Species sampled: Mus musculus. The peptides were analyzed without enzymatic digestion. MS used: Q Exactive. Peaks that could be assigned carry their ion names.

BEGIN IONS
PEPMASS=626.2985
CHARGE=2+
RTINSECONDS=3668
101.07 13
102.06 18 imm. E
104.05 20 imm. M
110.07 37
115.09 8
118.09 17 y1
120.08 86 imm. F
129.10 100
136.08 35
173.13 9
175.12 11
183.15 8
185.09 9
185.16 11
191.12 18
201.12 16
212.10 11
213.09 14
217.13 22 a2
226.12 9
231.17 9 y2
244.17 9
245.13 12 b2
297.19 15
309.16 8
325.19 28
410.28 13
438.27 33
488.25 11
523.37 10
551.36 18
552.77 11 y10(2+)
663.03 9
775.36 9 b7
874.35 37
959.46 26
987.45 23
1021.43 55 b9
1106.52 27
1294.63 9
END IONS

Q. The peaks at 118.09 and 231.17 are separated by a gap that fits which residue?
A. Gap: 113.08 | Match: leucine or isoleucine (L/I) | Residue mass: 113.08

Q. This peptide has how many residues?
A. A total of 11 residues.

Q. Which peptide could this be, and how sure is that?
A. FPDGTKEMDIV 0.99